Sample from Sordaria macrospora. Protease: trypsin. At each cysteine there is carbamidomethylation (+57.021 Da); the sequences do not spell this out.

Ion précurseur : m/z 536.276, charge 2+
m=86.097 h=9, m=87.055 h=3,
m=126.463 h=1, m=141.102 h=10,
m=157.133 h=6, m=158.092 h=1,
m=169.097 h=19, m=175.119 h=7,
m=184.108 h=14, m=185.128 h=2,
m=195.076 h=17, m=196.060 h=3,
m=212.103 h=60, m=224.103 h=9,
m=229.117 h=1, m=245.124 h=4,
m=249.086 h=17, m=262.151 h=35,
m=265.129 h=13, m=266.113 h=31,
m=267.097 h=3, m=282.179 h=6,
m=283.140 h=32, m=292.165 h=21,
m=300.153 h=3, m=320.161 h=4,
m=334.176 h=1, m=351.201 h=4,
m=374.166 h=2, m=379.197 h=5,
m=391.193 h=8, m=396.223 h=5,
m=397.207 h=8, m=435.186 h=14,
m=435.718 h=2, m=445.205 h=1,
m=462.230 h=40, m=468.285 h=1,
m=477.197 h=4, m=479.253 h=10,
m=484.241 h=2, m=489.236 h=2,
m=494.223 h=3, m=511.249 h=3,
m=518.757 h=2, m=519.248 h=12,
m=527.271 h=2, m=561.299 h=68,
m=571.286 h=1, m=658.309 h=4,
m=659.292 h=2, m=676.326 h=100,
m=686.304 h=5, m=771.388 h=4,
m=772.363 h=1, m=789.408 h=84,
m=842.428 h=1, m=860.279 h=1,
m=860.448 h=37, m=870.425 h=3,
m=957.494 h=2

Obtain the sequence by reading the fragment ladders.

Converting the precursor at m/z 536.276 (2+) to neutral mass gives 1070.537 Da.

y series, read from the C-terminus, starting from water plus a proton (19.018):
y1 175.119: +156.101 = R
y2 262.151: +87.032 = S
y3 391.193: +129.042 = E
y4 462.230: +71.037 = A
y5 561.299: +99.069 = V
y6 676.326: +115.027 = D
y7 789.408: +113.082 = L/I
y8 860.448: +71.040 = A
y9 957.494: +97.046 = P
Last y -> MH+ (whole peptide): 114.05 = N

Series: b; read from: N-terminus; start: a proton (1.007):
b2 212.103: +211.096 = a mass that would fit N + P
b3 283.140: +71.037 = A
b4 396.223: +113.083 = L/I
b5 511.249: +115.026 = D

The matched peptide reads NPALDVAESR and has a calculated mass of 1070.536 Da. Note that the steps do not separate L from I.

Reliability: 0.99
Peak annotations: [(86.10, "imm L/I"), (87.06, "a1"), (141.10, "internal PA-CO"), (157.13, "internal AL-CO"), (158.09, "y1-NH3"), (169.10, "internal PA"), (175.12, "y1"), (184.11, "a2"), (185.13, "internal AL"), (195.08, "b2-NH3"), (212.10, "b2"), (229.12, "internal LD"), (245.12, "y2-NH3"), (262.15, "y2"), (265.13, "b3-H2O"), (266.11, "b3-NH3"), (282.18, "internal PAL"), (283.14, "b3"), (300.15, "internal ALD"), (374.17, "y3-NH3"), (379.20, "b4-NH3"), (391.19, "y3"), (396.22, "b4"), (397.21, "internal PALD"), (445.21, "y4-NH3"), (462.23, "y4"), (479.25, "y9²⁺"), (494.22, "b5-NH3"), (511.25, "b5"), (527.27, "prec-H2O²⁺"), (561.30, "y5"), (658.31, "y6-H2O"), (659.29, "y6-NH3"), (676.33, "y6"), (789.41, "y7"), (842.43, "y8-H2O"), (860.45, "y8"), (957.49, "y9")]